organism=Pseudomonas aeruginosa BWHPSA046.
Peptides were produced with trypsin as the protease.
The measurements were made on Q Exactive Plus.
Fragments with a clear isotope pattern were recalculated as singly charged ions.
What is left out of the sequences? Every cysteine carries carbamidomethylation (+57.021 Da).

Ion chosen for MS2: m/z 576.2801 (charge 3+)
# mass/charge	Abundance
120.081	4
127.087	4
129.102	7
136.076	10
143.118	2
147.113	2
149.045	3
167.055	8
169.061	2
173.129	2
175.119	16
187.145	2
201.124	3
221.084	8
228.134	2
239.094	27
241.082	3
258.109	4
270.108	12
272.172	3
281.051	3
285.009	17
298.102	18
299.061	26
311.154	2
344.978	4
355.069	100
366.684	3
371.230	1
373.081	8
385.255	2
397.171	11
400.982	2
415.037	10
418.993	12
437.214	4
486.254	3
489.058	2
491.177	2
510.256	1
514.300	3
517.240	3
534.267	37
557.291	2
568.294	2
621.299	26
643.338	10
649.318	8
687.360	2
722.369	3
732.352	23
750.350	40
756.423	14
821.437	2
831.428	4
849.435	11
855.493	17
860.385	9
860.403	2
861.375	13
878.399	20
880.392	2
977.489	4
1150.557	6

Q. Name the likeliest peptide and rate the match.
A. KIEDYTVQESPFDR [99%]

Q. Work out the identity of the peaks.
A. [(175.12, "y1 +R"), (437.21, "y3 +FD"), (534.27, "y4 +P"), (621.30, "y5 +S"), (311.15, "y5^2"), (878.40, "y7 +QE"), (371.23, "b3 +KIE"), (486.25, "b4 +D"), (649.32, "b5 +Y"), (849.44, "b7 +TV"), (977.49, "b8 +Q"), (517.24, "y4-17"), (860.39, "y7-18"), (861.38, "y7-17"), (732.35, "b6-18"), (366.68, "b6-18^2"), (831.43, "b7-18"), (821.44, "a7"), (120.08, "F immonium"), (136.08, "Y immonium")]

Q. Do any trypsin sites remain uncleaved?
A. 1; cleavage was missed after K1.

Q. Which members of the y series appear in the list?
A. y1, y3, y4, y5 and y7.